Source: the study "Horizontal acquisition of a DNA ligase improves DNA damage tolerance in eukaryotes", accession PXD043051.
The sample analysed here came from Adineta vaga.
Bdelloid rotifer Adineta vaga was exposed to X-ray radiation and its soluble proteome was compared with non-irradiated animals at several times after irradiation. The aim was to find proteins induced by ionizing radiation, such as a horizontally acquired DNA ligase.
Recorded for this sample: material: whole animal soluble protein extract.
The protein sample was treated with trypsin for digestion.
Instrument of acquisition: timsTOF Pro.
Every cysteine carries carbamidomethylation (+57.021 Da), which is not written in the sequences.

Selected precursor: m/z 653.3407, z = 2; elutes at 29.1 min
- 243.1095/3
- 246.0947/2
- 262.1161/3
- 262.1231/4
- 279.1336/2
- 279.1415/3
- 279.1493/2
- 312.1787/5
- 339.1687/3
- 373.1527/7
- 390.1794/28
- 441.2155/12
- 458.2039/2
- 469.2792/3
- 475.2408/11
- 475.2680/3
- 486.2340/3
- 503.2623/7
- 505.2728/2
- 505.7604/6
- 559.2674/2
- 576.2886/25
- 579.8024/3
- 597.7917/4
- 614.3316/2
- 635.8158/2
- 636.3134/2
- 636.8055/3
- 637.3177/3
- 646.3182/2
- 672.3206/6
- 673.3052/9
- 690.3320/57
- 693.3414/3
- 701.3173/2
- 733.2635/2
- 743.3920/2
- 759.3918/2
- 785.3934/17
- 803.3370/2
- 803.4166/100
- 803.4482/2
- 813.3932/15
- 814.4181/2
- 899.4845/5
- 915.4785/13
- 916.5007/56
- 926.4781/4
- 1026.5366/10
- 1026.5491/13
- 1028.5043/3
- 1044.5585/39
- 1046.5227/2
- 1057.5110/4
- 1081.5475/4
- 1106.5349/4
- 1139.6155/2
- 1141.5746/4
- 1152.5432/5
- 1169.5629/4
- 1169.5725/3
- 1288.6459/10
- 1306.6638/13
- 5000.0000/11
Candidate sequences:
* FNQILNTYHR, probability 99%
Mods: none
Error: +3.3 ppm
Share of listed intensity explained: 65%
Cleavages seen: 8 of 9
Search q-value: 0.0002
Protein match: F-box domain-containing protein (EDS130_LOCUS34588, A0A815JCC1)
Protein positions: 35-44
Residues the ladder does not order: H9-R10
Interpreted peaks:
- 243.1095/3 internal NQ
- 246.0947/2 unassigned
- 262.1161/3 b2
- 262.1231/4 unassigned
- 279.1336/2 unassigned
- 279.1415/3 unassigned
- 279.1493/2 unassigned
- 312.1787/5 y2
- 339.1687/3 unassigned
- 373.1527/7 b3-NH3
- 390.1794/28 b3
- 441.2155/12 unassigned
- 458.2039/2 unassigned
- 469.2792/3 internal NQIL
- 475.2408/11 y3
- 475.2680/3 a4
- 486.2340/3 b4-NH3
- 503.2623/7 b4
- 505.2728/2 unassigned
- 505.7604/6 unassigned
- 559.2674/2 y4-NH3
- 576.2886/25 y4
- 579.8024/3 y9^2
- 597.7917/4 unassigned
- 614.3316/2 unassigned
- 635.8158/2 unassigned
- 636.3134/2 unassigned
- 636.8055/3 unassigned
- 637.3177/3 unassigned
- 646.3182/2 unassigned
- 672.3206/6 y5-H2O
- 673.3052/9 y5-NH3
- 690.3320/57 y5
- 693.3414/3 unassigned
- 701.3173/2 unassigned
- 733.2635/2 unassigned
- 743.3920/2 unassigned
- 759.3918/2 unassigned
- 785.3934/17 unassigned
- 803.3370/2 unassigned
- 803.4166/100 y6
- 803.4482/2 unassigned
- 813.3932/15 unassigned
- 814.4181/2 unassigned
- 899.4845/5 unassigned
- 915.4785/13 unassigned
- 916.5007/56 y7
- 926.4781/4 unassigned
- 1026.5366/10 unassigned
- 1026.5491/13 y8-H2O
- 1028.5043/3 unassigned
- 1044.5585/39 y8
- 1046.5227/2 unassigned
- 1057.5110/4 unassigned
- 1081.5475/4 unassigned
- 1106.5349/4 unassigned
- 1139.6155/2 unassigned
- 1141.5746/4 y9-NH3
- 1152.5432/5 unassigned
- 1169.5629/4 unassigned
- 1169.5725/3 unassigned
- 1288.6459/10 unassigned
- 1306.6638/13 unassigned
- 5000.0000/11 unassigned